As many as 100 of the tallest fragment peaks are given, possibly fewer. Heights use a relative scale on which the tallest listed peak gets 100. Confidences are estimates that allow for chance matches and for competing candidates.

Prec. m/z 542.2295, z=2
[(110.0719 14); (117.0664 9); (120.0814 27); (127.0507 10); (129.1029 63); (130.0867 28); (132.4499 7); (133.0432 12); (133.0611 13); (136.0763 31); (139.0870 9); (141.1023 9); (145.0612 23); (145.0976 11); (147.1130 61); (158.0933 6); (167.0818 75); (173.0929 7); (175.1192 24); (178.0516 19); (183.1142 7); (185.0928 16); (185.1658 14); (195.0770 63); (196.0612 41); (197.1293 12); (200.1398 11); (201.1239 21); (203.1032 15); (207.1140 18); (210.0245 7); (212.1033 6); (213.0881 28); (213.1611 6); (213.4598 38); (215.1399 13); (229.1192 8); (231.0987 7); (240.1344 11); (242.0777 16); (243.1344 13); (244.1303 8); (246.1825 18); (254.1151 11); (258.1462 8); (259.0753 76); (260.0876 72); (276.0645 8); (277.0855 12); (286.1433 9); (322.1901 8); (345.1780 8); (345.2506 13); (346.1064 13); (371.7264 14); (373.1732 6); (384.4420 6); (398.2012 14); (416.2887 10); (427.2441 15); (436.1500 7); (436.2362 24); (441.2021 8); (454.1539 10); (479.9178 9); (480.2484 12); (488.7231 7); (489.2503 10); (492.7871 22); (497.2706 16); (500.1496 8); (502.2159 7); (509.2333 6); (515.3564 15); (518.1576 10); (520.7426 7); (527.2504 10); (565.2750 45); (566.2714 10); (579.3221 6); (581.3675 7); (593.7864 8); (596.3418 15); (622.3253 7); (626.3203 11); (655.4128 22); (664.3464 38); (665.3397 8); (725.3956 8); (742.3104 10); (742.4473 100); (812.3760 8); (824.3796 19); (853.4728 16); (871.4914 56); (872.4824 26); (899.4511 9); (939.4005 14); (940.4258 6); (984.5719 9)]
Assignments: b3 = 260.0876; y4 = 565.2750; y5 = 664.3464; Imm-F = 120.0814; y1 = 175.1192; y3 = 436.2362; b2 = 145.0612; y6 = 824.3796; b3-H2O = 242.0777; y7 = 939.4005; Imm-C(cam) = 133.0432; b2-H2O = 127.0507; a2 = 117.0664; y2 = 322.1901; y1-NH3 = 158.0933
Top hit: GSDC(cam)VENFR
Estimated confidence: 99%
Modified residues: carbamidomethylation on C4
Precursor error: -0.6 ppm
Matched intensity: 19%
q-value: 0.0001
Species: Danio rerio
Neutral mass: 1082.444 Da

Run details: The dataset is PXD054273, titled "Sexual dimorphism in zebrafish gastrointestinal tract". Organism: Danio rerio. Sample conditions: material: gastrointestinal tract. The sample was digested using trypsin. The fragmentation method was HCD, and the measurements were made on Q Exactive HF.